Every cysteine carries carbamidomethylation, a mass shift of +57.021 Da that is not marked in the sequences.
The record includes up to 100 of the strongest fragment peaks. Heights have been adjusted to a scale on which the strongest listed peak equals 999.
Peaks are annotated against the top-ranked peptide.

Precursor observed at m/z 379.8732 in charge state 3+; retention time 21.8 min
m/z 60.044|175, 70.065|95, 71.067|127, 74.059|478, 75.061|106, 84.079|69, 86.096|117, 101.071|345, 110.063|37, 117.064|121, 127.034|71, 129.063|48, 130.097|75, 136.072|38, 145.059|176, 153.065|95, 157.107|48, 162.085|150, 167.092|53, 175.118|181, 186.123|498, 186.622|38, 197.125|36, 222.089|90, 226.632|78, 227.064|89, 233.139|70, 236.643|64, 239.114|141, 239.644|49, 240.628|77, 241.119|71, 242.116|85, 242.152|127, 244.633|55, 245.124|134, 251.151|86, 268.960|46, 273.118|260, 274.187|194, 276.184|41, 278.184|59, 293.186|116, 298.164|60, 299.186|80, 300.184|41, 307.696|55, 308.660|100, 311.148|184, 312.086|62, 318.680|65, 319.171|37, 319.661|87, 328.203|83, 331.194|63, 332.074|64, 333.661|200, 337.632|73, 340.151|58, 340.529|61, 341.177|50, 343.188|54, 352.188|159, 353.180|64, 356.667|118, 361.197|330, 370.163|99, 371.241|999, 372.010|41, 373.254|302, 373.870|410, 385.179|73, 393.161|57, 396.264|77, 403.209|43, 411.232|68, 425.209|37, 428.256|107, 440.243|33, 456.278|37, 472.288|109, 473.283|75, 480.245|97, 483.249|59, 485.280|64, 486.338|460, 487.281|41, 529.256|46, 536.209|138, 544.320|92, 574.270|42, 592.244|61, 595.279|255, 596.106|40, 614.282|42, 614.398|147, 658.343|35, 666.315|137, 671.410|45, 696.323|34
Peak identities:
y1+ +R	175.118
y2+ +V	274.187
y3+ +P	371.241
y3++	186.123
y4+ +T	472.288
y4++	236.643
y6+ +DA	658.343
b2+ +TH	239.114
b4+ +LQ	480.245
b4++	240.628
b5+ +D	595.279
b6+ +A	666.315
b6++	333.661
y1-H2O+	157.107
a1+	74.059
precursor-H2O+++	373.870
imm P	70.065
imm L/I	86.096
imm Q	101.071
Putative peptide: THLQDATPVR, firm
Calculated mass: 1136.5938 Da; Error: +3.5 ppm; Share of listed intensity explained: 38%; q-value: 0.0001; Protein: Fumarate hydratase class II (fumC, M0IS94); Protein positions: 200-209; Precursor neutral mass: 1136.598 Da; Residues the ladder does not order: T1-H2, L3-Q4

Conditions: Sample organism: Haloferax mediterranei ATCC 33500. Experimental condition: strain: R-4 (ATCC 33500); material: membrane fraction (detergent micelles); genotype: wild type; treatment: anaerobic with 50 mM nitrate (denitrifying); time: 6 days anaerobic incubation; medium: 20% salt water with 0.5% yeast extract; extract: Triton X-100 solubilised membrane proteins; method: reversed-phase peptide LC, positive ESI QTOF, Auto MS/MS. The digest was prepared with trypsin. Fragment ions were generated by CID.